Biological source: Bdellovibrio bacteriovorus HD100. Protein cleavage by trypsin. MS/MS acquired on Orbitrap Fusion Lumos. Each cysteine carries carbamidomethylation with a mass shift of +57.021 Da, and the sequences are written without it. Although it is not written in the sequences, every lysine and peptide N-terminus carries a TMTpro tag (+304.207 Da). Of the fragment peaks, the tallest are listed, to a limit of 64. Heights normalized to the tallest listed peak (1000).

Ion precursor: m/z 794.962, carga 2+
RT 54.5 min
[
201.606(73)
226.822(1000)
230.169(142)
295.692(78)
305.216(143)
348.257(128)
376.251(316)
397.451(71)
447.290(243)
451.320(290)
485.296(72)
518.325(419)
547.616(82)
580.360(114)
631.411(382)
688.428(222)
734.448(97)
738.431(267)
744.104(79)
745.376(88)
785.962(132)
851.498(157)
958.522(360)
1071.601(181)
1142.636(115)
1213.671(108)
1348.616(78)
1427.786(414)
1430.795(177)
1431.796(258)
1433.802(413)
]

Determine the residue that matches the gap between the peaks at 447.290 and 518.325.
The spacing of 71.035 matches alanine (A), whose residue mass is 71.037.

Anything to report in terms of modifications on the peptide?
No.

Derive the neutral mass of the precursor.
That works out to 1587.909 Da: (m/z − 1.00728) × 2.

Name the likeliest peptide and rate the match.
AAALGYGTEK, probability 99%

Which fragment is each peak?
451.320 is y1 +K | 580.360 is y2 +E | 738.431 is y4 +GT | 958.522 is y6 +GY | 1071.601 is y7 +L | 1142.636 is y8 +A | 1213.671 is y9 +A | 376.251 is b1 +A | 447.290 is b2 +A | 518.325 is b3 +A | 631.411 is b4 +L | 688.428 is b5 +G | 851.498 is b6 +Y | 348.257 is a1 | 785.962 is parent-18^2 | 305.216 is tag ion

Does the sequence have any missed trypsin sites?
No missed cleavages.

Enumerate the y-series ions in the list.
y1, y2, y4, y6, y7, y8 and y9.

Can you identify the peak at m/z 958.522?
At m/z 958.522: y6, corresponding to the last 6 residues (GYGTEK), charge 1+.